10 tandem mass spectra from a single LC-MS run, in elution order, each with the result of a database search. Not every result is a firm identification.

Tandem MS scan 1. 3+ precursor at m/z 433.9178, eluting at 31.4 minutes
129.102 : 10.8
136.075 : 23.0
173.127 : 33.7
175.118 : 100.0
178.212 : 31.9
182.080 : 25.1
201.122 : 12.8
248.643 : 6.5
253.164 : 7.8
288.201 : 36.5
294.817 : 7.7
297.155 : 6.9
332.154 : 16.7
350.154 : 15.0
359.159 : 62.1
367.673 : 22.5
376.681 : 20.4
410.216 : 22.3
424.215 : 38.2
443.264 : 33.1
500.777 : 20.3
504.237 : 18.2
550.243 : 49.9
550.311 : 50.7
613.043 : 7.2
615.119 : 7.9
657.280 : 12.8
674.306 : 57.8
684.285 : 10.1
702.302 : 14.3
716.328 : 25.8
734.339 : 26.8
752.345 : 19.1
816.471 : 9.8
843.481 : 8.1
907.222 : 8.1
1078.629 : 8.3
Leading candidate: SLVDLSGSRPLR - fairly confident
Modifications: none; Theoretical neutral mass: 1298.7306 Da; Intensity explained: 32%; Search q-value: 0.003; Observed mass: 1298.732 Da
Identified fragments: 173.127 a2; 175.118 y1; 201.122 b2; 288.201 y2; 443.264 y8 2+; 500.777 y9 2+; 550.311 y10 2+

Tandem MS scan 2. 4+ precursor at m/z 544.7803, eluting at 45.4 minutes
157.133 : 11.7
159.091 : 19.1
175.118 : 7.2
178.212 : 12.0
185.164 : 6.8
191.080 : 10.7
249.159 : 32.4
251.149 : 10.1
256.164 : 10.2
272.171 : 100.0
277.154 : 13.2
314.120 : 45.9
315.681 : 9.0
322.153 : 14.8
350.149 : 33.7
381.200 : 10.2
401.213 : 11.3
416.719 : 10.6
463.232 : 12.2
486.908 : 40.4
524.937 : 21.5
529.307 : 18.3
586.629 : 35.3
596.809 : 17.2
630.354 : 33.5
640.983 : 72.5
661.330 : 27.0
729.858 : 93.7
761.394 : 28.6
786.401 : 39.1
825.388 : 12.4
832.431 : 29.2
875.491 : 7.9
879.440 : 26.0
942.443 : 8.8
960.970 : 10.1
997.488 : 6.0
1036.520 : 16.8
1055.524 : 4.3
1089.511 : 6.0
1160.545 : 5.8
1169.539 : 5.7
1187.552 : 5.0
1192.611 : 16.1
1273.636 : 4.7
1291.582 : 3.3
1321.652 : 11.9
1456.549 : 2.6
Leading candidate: AAIYWIHEGVGFAMTKEPR - confident
Modifications: none; Theoretical neutral mass: 2175.0935 Da; Intensity explained: 82%; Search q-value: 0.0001; Observed mass: 2175.092 Da
Identified fragments: 159.091 imm W; 175.118 y1; 249.159 int(IY-CO); 251.149 int(IH); 256.164 b3; 272.171 y2; 277.154 int(IY); 315.681 y5 2+; 322.153 int(YW-CO); 350.149 int(YW); 381.200 y6 2+; 401.213 y3; 416.719 y7 2+; 463.232 int(IYW); 486.908 y13 3+; 529.307 y4; 586.629 y15 3+; 596.809 y11 2+; 630.354 y5; 640.983 y16 3+; 661.330 y12 2+; 729.858 y13 2+; 761.394 y6; 786.401 y14 2+; 832.431 y7; 879.440 y15 2+; 960.970 y16 2+; 1036.520 y9; 1192.611 y11; 1321.652 y12

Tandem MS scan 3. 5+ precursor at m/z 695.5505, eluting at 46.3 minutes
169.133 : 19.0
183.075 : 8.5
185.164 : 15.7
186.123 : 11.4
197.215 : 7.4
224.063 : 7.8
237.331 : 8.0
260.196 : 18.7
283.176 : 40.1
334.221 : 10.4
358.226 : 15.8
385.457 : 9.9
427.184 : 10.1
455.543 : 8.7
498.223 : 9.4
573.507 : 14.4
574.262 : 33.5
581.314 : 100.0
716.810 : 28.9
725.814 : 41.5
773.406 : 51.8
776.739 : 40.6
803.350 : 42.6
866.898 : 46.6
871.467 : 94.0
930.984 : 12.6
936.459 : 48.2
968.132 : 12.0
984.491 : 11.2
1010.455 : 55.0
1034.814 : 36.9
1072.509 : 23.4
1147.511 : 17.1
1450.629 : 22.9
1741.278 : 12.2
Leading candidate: [Acetyl]-SADYDRLFHSSEPGKPVDDATITVDRDAILK - tentative
Observed mass: 3472.716 Da
Identified fragments: 183.075 b2-H2O; 186.123 int(GK); 260.196 y2; 283.176 int(PGK); 358.226 y6 2+; 427.184 int(PVDD); 574.262 b9 2+; 581.314 y16 3+; 716.810 b12-H2O 2+; 725.814 b12 2+; 773.406 y14 2+; 866.898 b15 2+; 871.467 y16 2+; 1010.455 b8; 1147.511 b9; 1450.629 b12

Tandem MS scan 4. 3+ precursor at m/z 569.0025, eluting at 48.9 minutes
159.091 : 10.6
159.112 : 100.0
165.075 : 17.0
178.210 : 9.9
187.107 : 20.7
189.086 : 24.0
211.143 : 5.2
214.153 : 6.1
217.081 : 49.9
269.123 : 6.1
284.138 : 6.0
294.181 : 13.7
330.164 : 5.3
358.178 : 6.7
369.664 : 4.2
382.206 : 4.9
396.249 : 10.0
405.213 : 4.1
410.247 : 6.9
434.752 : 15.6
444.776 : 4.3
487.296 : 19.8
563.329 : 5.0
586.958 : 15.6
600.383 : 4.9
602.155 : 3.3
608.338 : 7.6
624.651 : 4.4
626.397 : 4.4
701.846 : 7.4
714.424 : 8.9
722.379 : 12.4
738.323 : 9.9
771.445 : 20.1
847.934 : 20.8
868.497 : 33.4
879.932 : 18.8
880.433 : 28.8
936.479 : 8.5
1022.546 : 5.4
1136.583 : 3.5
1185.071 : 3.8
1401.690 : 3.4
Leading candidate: QLAKLPWPGNIAQLR - fairly confident
Modifications: none; Theoretical neutral mass: 1703.9835 Da; Intensity explained: 24%; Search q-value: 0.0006; Observed mass: 1703.986 Da
Identified fragments: 159.091 imm W; 214.153 a2; 269.123 int(PGN); 382.206 int(PGNI); 410.247 b7-H2O 2+; 434.752 y8 2+; 487.296 y4; 563.329 parent-NH3 3+; 600.383 y5; 714.424 y6; 771.445 y7; 868.497 y8

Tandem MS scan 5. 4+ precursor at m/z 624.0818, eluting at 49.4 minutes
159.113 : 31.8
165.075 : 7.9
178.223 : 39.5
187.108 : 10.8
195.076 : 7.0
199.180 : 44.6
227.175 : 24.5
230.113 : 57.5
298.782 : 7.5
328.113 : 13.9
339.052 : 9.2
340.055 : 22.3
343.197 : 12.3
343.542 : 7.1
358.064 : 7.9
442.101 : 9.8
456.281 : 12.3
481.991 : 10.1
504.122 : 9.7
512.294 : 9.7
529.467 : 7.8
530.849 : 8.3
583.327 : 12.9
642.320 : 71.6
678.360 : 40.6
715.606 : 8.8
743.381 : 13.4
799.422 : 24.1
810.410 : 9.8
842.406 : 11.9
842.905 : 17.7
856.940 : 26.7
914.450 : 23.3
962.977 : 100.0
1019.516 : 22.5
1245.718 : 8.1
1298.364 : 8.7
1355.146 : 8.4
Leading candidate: LLTQIPDDLEPDRAAYVASHLR - fairly confident
Modifications: none; Theoretical neutral mass: 2492.3023 Da; Intensity explained: 64%; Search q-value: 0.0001; Observed mass: 2492.298 Da
Identified fragments: 199.180 a2; 227.175 b2; 230.113 int(TQ); 328.113 int(PDD); 343.197 int(LTQ); 456.281 b4; 512.294 y4; 583.327 y5; 642.320 y17 3+; 678.360 y12 2+; 799.422 y14 2+; 856.940 y15 2+; 914.450 y16 2+; 962.977 y17 2+; 1019.516 y18 2+

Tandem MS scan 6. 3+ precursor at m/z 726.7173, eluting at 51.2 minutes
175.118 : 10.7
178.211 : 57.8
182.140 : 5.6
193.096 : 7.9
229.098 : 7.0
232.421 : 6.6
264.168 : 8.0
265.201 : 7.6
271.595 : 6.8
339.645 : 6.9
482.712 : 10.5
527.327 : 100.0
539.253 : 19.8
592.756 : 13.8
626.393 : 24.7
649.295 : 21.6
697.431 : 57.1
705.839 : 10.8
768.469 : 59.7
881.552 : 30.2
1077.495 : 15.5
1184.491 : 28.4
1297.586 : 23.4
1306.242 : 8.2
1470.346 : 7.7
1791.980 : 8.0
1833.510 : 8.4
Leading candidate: GYPMVASHDPEIIAAVPALAR - fairly confident
Modifications: none; Theoretical neutral mass: 2177.1303 Da; Intensity explained: 70%; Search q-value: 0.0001; Observed mass: 2177.130 Da
Identified fragments: 175.118 y1; 193.096 a2; 229.098 int(PM); 264.168 y5 2+; 527.327 y5; 592.756 b11 2+; 626.393 y6; 649.295 b12 2+; 697.431 y7; 705.839 b13 2+; 768.469 y8; 881.552 y9; 1184.491 b11; 1297.586 b12

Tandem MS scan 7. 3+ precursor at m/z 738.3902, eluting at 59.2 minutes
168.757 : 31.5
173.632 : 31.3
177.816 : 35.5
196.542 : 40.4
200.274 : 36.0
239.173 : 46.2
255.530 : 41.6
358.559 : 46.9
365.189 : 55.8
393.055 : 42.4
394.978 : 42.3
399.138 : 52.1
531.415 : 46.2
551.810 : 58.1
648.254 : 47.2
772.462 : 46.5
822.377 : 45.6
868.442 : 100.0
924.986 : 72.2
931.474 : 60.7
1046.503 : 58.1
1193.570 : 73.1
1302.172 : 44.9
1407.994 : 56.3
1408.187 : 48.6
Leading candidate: IGGHLLEEFDSELTRVELR - tentative
Observed mass: 2212.149 Da
Identified fragments: 365.189 b4; 551.810 y9 2+; 868.442 y14 2+; 924.986 y15 2+

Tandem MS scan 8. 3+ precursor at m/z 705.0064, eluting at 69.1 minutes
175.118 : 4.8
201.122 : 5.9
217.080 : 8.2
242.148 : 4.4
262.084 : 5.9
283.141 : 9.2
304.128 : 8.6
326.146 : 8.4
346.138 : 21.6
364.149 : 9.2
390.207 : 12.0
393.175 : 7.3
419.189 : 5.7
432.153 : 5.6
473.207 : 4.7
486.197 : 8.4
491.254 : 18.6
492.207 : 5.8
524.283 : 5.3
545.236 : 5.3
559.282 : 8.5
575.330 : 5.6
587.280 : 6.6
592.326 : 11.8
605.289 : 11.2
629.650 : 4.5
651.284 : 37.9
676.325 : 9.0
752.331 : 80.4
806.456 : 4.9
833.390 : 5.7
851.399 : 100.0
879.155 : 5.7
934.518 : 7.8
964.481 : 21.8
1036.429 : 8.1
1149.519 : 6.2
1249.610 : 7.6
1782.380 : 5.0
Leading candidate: DTFAGLAGMGDLIVTC[Carbamidomethyl]TSQR - confident
Modifications: carbamidomethylation on C16; Theoretical neutral mass: 2111.9980 Da; Intensity explained: 78%; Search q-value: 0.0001; Observed mass: 2111.997 Da
Identified fragments: 175.118 y1; 201.122 int(VT); 217.080 b2; 242.148 int(AGL); 262.084 int(TC[Carbamidomethyl]); 326.146 y5 2+; 346.138 b3-H2O; 364.149 b3; 390.207 y3; 491.254 y4; 492.207 b5; 587.280 b6-H2O; 605.289 b6; 651.284 y5; 676.325 b7; 752.331 y6; 833.390 y7-H2O; 851.399 y7; 964.481 y8; 1036.429 b11; 1149.519 b12; 1249.610 y11

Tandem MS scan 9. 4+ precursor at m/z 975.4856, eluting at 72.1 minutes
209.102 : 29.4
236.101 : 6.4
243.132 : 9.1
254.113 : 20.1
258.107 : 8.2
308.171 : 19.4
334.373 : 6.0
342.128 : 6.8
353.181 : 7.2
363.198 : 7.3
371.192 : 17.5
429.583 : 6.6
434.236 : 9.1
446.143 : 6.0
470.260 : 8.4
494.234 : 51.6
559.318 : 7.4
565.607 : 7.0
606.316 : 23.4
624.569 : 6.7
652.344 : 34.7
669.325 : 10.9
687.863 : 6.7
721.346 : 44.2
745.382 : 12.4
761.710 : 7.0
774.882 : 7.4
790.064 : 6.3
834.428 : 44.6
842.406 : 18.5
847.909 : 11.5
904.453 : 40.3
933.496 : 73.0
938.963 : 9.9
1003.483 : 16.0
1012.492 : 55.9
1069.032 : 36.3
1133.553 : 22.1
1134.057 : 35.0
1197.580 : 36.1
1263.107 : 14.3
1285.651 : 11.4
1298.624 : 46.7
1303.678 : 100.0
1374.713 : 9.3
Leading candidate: AHVADPQAQSATVDRFLSELEQMAPSSVVIDTAATSR - fairly confident
Modifications: none; Theoretical neutral mass: 3897.9167 Da; Intensity explained: 88%; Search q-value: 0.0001; Observed mass: 3897.913 Da
Identified fragments: 209.102 b2; 243.132 int(EL); 258.107 int(EQ); 308.171 b3; 353.181 int(LEQ-H2O); 363.198 y3; 371.192 int(LEQ); 434.236 y4; 470.260 int(PSSVV); 494.234 b5; 565.607 b16 3+; 606.316 y6; 652.344 y13 2+; 687.863 y14 2+; 721.346 y7; 834.428 y8; 842.406 b23 3+; 847.909 b16 2+; 904.453 b17 2+; 933.496 y9; 938.963 b18-H2O 2+; 1003.483 b19-H2O 2+; 1012.492 b19 2+; 1069.032 b20 2+; 1133.553 b21 2+; 1134.057 b21 2+ 13C; 1197.580 b22 2+; 1263.107 b23 2+; 1298.624 b24 2+; 1303.678 y13; 1374.713 y14

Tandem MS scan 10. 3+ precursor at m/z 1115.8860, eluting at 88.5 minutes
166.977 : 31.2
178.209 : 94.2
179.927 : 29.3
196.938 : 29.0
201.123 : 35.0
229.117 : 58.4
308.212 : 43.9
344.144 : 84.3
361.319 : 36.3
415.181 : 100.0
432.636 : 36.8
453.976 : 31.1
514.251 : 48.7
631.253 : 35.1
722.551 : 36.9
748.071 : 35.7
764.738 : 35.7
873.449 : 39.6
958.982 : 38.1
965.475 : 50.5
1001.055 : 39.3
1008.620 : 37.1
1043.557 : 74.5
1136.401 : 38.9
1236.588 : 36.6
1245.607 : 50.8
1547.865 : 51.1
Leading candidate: DLDAVETIQDLTDGFGADVVIDAVGRPETWK - tentative
Observed mass: 3344.636 Da
Identified fragments: 201.123 a2; 229.117 b2; 344.144 b3; 415.181 b4; 514.251 b5; 873.449 y7; 958.982 y18 2+; 1043.557 y9; 1236.588 y23-NH3 2+

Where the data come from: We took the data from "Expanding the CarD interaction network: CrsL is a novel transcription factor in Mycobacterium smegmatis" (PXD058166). The sample was taken from Mycolicibacterium smegmatis. FLAG pull-downs were used to find interaction partners of the essential transcription factor CarD and of ApeB in Mycobacterium smegmatis. Eluates from CarD-FLAG, ApeB-FLAG and untagged wild-type strains were analysed at exponential and stationary growth phase, one run each. The sample: material: cells; genotype: ApeB-FLAG; treatment: anhydrotetracycline induction; dose: 10 ng/mL anhydrotetracycline; time: stationary phase (24 h); medium: Middlebrook 7H9 with 0.2% glycerol and 0.05% Tween 80; extract: anti-FLAG immunoprecipitation eluate. Peptides were produced with trypsin as the protease. Fragmentation was carried out by HCD, with Orbitrap Fusion Lumos as the instrument.